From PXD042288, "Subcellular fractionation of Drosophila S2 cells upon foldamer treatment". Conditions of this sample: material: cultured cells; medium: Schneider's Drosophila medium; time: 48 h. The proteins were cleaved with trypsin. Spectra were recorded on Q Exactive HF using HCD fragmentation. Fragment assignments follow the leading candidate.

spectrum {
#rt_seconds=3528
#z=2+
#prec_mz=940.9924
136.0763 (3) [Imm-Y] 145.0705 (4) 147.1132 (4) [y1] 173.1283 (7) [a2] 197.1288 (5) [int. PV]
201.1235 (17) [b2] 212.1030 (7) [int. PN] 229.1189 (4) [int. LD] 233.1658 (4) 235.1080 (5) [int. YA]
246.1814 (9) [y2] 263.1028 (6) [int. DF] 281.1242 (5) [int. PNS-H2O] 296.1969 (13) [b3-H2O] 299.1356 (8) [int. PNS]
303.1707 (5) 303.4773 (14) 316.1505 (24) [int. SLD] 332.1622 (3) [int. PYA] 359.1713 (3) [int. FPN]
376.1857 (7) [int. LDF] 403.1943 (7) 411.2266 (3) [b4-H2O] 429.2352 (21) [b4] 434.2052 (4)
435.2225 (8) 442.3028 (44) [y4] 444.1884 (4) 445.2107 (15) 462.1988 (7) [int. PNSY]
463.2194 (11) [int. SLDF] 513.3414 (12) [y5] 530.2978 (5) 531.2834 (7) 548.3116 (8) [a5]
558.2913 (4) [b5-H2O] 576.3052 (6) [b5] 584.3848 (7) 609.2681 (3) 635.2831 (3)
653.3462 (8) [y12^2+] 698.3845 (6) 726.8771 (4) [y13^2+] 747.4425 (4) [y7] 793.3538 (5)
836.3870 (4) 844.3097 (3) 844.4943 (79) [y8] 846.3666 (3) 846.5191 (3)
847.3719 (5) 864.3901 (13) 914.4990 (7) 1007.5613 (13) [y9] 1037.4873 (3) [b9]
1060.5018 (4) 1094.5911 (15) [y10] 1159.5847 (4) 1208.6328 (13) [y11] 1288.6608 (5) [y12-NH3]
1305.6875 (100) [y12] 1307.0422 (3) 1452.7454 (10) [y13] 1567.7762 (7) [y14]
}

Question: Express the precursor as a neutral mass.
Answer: 1879.970 Da, from (m/z − 1.00728) × 2.

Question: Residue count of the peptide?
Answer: Number of residues: 17.

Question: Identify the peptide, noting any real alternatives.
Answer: LSLDFPNSYPYAAPVVK
Est. probability: 99%